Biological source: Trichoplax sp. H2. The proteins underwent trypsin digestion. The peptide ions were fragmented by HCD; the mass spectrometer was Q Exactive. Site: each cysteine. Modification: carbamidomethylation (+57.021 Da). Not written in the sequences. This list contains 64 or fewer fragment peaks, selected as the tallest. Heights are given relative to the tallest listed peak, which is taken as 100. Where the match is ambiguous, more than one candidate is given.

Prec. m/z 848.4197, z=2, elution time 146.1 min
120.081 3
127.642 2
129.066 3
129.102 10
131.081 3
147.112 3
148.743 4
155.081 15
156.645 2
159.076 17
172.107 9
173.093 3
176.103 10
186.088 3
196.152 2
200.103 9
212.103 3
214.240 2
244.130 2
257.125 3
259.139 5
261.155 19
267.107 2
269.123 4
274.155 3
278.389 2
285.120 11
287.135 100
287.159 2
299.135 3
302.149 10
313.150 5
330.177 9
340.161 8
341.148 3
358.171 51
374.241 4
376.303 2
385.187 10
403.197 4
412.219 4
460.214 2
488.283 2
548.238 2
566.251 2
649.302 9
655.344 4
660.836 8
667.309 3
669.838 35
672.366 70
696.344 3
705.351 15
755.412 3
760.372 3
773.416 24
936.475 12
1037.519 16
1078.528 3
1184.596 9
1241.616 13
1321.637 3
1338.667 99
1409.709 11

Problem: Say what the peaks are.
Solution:
y1 147.112
y2 261.155
y3 374.241
y4 488.283
y6 672.366
y7 773.416
y8 936.475
y9 1037.519
y10 1184.596
y11 1241.616
y12 1338.667
y12^2 669.838
y13 1409.709
y13^2 705.351
b2 159.076
b3 287.135
b4 358.171
y1-18 129.102
y2-17 244.130
y6-17 655.344
y7-18 755.412
y12-17 1321.637
y12-18^2 660.836
y13-18^2 696.344
b3-18 269.123
b4-18 340.161
b4-17 341.148
a2 131.081
a3 259.139
a4 330.177
int(PG) 155.081
int(QA-28) 172.107
int(GQ) 186.088
int(QA) 200.103
int(GQA) 257.125
int(PSN) 299.135
int(PGF) 302.149
int(PGFT) 403.197
int(PSNI) 412.219
int(PGFTYT) 667.309
F immonium 120.081

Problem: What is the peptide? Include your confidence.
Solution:
1. TGQAPGFTYTPSNINK (prob. 99%)